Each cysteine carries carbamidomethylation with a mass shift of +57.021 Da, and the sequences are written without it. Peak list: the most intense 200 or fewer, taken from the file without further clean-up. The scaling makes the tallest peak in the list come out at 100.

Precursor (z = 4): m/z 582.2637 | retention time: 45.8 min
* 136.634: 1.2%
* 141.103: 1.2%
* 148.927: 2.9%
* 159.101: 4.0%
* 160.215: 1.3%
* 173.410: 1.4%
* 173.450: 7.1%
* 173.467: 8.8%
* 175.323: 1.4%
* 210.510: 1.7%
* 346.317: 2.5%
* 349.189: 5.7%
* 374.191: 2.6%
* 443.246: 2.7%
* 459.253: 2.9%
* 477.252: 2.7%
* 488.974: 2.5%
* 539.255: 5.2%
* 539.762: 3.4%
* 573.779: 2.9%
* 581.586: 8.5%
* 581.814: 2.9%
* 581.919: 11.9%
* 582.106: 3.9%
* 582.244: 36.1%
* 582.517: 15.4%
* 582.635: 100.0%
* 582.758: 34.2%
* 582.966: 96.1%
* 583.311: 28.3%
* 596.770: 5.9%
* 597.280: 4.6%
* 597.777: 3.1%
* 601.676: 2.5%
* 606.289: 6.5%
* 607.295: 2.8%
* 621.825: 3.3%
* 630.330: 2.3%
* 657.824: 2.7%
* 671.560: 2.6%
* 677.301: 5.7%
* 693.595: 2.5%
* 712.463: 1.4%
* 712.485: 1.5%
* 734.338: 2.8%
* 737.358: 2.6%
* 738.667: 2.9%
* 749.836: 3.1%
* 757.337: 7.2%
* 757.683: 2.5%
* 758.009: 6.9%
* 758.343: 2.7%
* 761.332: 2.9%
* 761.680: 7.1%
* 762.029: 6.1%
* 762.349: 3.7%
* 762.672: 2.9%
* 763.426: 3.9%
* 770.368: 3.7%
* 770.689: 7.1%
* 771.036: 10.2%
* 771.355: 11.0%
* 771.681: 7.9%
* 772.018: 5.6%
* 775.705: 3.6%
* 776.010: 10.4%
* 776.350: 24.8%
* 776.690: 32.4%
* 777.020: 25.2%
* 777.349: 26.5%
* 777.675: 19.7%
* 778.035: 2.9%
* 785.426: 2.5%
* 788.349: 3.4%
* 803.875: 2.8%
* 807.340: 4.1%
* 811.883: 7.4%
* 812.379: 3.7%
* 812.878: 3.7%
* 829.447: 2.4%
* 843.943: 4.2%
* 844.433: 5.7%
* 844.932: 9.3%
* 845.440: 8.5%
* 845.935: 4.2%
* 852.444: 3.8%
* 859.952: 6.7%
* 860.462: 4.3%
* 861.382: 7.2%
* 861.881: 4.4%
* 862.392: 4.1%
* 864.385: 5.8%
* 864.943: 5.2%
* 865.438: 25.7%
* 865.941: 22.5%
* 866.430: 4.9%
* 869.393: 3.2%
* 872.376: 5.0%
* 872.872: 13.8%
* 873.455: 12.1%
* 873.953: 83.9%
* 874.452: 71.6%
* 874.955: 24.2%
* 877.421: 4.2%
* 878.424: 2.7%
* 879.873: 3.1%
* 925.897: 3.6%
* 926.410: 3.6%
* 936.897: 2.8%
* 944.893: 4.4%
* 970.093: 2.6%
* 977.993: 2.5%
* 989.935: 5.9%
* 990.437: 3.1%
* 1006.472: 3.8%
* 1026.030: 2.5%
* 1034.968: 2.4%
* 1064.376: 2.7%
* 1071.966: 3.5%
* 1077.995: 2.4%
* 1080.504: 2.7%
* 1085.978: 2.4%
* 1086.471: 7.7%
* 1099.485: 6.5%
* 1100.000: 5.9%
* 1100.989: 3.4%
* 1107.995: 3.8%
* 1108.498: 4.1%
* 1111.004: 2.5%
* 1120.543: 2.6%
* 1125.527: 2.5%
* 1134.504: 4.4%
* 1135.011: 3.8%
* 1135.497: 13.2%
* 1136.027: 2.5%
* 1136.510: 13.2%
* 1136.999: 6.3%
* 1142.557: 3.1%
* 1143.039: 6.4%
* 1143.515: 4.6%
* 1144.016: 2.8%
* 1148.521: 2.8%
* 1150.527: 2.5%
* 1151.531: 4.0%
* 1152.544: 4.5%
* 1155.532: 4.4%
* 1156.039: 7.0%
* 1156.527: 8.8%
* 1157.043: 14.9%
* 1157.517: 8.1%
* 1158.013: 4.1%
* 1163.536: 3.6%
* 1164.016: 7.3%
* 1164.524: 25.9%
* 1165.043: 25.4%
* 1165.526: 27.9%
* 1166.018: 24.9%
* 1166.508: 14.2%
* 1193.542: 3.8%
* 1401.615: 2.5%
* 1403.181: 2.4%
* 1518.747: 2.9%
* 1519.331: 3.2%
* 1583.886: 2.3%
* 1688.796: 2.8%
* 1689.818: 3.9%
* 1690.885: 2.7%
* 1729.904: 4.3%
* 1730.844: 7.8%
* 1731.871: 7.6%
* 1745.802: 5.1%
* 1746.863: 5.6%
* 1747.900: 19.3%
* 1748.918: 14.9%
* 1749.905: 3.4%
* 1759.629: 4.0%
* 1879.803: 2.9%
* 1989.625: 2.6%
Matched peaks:
539.26,z9++
596.77,z10++ +D
803.88,z13++ +REE
861.38,z14++ +D
925.90,z15++ +E
989.94,z16++ +Q
349.19,c3 +PAY
477.25,c4 +Q
606.29,c5 +E
877.42,c7 +DR
1006.47,c8 +E
1134.50,c9-H
539.76,z9++ isotope
607.30,c5 isotope
861.88,z14++ isotope
878.42,c7 isotope
990.44,z16++ isotope
Match: PAYQEDREEDTCTIGEREK
Certainty: 0.90
Modifications: only the fixed ones
Theoretical neutral mass: 2325.0179 Da
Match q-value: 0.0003
Order not shown by the fragments: P1-Y3, T11-K19

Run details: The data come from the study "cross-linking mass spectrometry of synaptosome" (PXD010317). Species of origin: Mus musculus. Conditions of this sample: run type: fraction series; strain: C57BL/6; material: cerebellum; extract: synaptosome fraction; treatment: DSSO cross-linking; fraction: SCX fraction 18. enzyme=trypsin. The instrument was LTQ Orbitrap Elite, and the fragmentation method was ETD.